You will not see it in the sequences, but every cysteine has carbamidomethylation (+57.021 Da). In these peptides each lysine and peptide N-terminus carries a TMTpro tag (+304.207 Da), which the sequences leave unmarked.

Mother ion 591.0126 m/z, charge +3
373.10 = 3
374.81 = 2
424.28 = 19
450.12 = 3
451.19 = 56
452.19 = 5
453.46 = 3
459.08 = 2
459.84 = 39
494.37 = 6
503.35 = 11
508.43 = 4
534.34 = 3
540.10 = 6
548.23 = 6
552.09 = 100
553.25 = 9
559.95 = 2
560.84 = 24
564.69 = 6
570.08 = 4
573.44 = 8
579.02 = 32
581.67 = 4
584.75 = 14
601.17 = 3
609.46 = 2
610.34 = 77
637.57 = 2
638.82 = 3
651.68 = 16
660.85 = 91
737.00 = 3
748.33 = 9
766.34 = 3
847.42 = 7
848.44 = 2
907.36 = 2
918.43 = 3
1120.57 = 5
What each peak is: {"451.19": "y1", "766.34": "y4", "548.23": "b2", "748.33": "b4", "847.42": "b5", "424.28": "b5++", "918.43": "b6", "459.84": "b6++", "1120.57": "b8", "560.84": "b8++", "610.34": "b9++", "660.85": "b10++", "534.34": "y2-H2O", "494.37": "b7-H2O++", "503.35": "b7++ or y7-H2O++", "552.09": "y2 or b8-H2O++", "651.68": "b10-H2O++ or y3", "452.19": "y1 13C", "848.44": "b5 13C"}
First choice: GWSIVASDVTK
Est. probability: 99%
Modified residues: only the fixed ones; Chemical formula: C68[13C]14H133N15[15N]4O23; Calculated mass: 1770.0173 Da; Intensity explained: 80%; From protein: Titin (TTN, Q8WZ42); Residues: 18974-18984; Precursor neutral mass: 1770.016 Da

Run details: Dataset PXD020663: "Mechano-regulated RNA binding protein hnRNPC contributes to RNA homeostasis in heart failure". The specimen is from Homo sapiens. Proteolysis: trypsin. The peptide ions were fragmented by CID; the mass spectrometer was Orbitrap Fusion Lumos. MS2 resolution: low (0.5 m/z tolerance).